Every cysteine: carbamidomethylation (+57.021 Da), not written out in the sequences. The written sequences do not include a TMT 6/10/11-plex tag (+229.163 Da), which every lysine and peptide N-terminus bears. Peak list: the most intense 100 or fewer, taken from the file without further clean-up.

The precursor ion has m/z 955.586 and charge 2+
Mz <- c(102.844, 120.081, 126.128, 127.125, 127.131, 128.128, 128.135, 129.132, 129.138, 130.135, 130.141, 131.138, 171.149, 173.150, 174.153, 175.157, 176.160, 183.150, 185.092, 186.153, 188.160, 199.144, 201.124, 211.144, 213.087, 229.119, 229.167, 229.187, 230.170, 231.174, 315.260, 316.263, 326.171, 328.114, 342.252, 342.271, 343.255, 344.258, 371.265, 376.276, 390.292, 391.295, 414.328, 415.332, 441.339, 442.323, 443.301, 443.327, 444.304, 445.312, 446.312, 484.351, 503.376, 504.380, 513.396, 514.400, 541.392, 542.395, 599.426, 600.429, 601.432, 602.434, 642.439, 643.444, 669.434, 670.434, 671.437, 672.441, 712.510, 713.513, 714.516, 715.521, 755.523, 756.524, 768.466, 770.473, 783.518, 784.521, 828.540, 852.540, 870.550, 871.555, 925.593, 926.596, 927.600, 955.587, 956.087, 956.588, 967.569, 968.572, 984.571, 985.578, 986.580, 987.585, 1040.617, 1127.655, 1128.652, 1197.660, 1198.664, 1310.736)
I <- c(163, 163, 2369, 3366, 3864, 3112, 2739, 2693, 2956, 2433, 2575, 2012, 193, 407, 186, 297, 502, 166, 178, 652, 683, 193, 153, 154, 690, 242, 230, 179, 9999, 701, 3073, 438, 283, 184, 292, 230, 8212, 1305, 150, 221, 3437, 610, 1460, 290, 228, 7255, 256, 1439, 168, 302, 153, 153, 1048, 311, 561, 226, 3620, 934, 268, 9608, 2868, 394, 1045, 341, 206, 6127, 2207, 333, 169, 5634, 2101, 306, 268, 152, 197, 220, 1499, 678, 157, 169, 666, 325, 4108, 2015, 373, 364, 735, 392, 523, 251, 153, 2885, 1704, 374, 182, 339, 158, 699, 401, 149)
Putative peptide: unassigned

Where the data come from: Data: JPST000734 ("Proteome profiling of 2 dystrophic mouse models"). Sample source (organism): Mus musculus. Sample conditions: strain: C57BL/6 background; material: tibialis anterior muscle; health: mixed: healthy and Duchenne muscular dystrophy models; time: 16 weeks of age; multiplexed genotypes: wild type, mdx, mdx52 (3 mice each); fraction: IEF fraction 55. enzyme=trypsin. MS2 spectra: HCD, acquired on Q Exactive.